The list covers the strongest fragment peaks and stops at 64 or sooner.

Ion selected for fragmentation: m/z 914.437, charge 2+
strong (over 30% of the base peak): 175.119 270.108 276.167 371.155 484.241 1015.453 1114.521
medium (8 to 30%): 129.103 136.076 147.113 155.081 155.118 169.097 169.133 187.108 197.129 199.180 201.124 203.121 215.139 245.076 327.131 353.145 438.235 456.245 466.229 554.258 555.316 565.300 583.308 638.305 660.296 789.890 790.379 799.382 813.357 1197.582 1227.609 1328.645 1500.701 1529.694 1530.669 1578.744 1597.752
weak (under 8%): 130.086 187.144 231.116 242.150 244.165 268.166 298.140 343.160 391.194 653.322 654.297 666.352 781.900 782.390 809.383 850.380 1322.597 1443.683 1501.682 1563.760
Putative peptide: VMPGDTLVTTC[Carbamidomethyl]VYDTR 99%
Theoretical neutral mass: 1826.8543 Da | Intensity explained: 65% | Bonds covered: 13 of 15 | Neutral mass: 1826.859 Da | Residues whose order the peaks leave open: V1-M2
Marked peaks: 276.167 [y2]; 1015.453 [y8]; 270.108 [int. PGD]; 1114.521 [y9]; 484.241 [int. PGDTL]; 175.119 [y1]; 371.155 [int. PGDT]; 203.121 [a2]; 1597.752 [y14]; 583.308 [int. PGDTLV]; 136.076 [immonium Y]; 1227.609 [y10]; 813.357 [y6]; 799.382 [y14²⁺]; 155.081 [int. PG]; 215.139 [int. TL]; 1328.645 [y11]; 1500.701 [y13]; 554.258 [y4]; 201.124 [int. VT]; 197.129 [int. TL-H2O]; 790.379 [y14-H2O²⁺]; 231.116 [b2]; 1443.683 [y12]; 391.194 [y3]; 187.144 [int. TL-CO]; 653.322 [y5]

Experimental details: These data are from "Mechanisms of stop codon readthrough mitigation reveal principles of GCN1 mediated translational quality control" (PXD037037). Species listed for the study: Caenorhabditis elegans and Homo sapiens. Enzyme: trypsin. These are HCD spectra acquired on Q Exactive HF.